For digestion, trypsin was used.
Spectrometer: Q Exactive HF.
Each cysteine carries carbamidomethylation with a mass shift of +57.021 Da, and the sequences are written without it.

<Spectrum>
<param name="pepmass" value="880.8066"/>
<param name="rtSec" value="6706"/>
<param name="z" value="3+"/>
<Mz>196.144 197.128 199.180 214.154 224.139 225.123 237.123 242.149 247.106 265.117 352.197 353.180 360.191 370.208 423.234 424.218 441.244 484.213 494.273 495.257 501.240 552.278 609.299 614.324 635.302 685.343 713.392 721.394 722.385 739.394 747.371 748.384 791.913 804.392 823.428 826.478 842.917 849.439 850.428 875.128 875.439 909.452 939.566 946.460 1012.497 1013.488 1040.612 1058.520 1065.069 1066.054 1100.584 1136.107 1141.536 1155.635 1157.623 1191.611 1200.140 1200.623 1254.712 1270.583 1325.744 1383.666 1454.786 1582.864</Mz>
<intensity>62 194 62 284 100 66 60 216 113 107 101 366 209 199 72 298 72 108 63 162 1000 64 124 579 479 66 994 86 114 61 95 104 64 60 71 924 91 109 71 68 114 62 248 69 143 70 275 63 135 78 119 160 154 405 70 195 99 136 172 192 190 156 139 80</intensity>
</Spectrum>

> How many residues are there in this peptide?
It contains 25 residues.

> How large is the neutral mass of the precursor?
2639.398 Da, found by subtracting 1.00728 from the m/z and multiplying the difference by 3.

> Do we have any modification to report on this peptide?
Nope.

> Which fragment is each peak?
501.240: y4, 614.324: y5, 713.392: y6, 826.478: y7, 939.566: y8, 1040.612: y9, 1155.635: y10, 1254.712: y11, 1325.744: y12, 1454.786: y13, 1582.864: y14, 1065.069: y20^2, 1100.584: y21^2, 1136.107: y22^2, 1200.140: y23^2, 242.149: b2, 370.208: b3, 441.244: b4, 1058.520: b11, 484.213: y4-NH3, 1191.611: y23-NH3^2, 224.139: b2-H2O, 225.123: b2-NH3, 352.197: b3-H2O, 353.180: b3-NH3, 423.234: b4-H2O, 424.218: b4-NH3, 494.273: b5-H2O, 495.257: b5-NH3, 552.278: b6-NH3, 609.299: b7-NH3, 721.394: b8-H2O, 722.385: b8-NH3, 823.428: b9-NH3, 685.343: b14-NH3^2, 842.917: b17-NH3^2, 214.154: a2, 875.128: precursor-NH3^3

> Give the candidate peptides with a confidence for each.
QLQAAGGITSMKEAVDTLIVIPNDR
P(correct): 0.99
Could also be: n/a

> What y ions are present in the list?
y4, y5, y6, y7, y8, y9, y10, y11, y12, y13, y14, y20, y21, y22 and y23.

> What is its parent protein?
Cell division protein FtsZ (ftsZ, A0ABM5LVY4), residues 144 to 168.

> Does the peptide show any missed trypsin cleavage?
1, located after K12.

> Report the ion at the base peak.
The m/z 501.240 peak is y4, meaning the last 4 residues (PNDR), charge 1+.